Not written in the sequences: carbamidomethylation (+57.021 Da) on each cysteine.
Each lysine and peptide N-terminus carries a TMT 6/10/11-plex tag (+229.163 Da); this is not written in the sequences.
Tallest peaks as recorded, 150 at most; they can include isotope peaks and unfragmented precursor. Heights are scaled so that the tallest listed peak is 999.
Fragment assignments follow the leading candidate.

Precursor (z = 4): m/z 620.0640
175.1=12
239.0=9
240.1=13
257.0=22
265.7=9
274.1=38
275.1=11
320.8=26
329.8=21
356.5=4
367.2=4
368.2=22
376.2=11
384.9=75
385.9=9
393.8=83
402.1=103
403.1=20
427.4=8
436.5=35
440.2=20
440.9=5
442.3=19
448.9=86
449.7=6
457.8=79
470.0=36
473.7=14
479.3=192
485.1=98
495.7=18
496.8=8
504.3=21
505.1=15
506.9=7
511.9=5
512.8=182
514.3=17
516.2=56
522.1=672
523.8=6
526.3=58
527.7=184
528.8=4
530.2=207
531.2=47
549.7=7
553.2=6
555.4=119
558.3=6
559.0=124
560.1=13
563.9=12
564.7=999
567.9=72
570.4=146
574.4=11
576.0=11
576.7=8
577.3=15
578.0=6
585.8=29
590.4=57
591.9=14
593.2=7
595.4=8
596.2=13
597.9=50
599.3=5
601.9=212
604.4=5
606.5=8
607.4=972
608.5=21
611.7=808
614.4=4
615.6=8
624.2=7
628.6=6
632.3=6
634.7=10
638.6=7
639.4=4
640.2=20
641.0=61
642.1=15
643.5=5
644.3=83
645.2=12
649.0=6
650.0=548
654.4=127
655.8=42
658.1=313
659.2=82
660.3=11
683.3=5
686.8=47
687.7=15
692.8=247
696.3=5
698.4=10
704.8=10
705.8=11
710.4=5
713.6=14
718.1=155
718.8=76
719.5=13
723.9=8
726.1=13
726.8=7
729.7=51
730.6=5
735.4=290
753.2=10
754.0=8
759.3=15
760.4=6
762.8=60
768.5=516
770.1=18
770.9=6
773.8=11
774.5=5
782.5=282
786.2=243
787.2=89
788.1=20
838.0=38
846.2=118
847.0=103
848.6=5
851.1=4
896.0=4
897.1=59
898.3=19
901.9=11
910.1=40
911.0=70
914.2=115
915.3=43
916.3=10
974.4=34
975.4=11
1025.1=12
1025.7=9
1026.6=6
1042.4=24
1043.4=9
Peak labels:
mz,ion
274.1,y2+
402.1,y3+
530.2,y4+
658.1,y5+
1042.4,y8+
585.8,y9++
654.4,b8++
718.1,b9++
479.3,b9+++
607.4,b12+++
974.4,b13++
692.8,b14+++
735.4,b15+++
768.5,b16+++
257.0,y2-NH3+
640.2,y5-H2O+
564.7,y13+++ or b11+++
650.0,y10++ or b13+++
782.5,y12++ or b10++
786.2,y6+ or b4+
846.2,y13++ or b11++
914.2,b5+ or y7+
403.1,y3+ iso1
531.2,y4+ iso1
659.2,y5+ iso1
1043.4,y8+ iso1
Best candidate: QYQHQHQQQQQQQQQVR [99%]
Modified residues: only the fixed ones
Chemical formula: C100[13C]4H162N37[15N]O33
Backbone bonds with an ion: 7 of 16
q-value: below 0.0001
Organism: Mus musculus
Neutral mass: 2476.227 Da
Residues whose order the peaks leave open: Q1-Q8

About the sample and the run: The specimen is from Mus musculus. Digest: trypsin. The technique used to fragment the peptides was CID. Expect fragment mass errors of up to 0.5 m/z.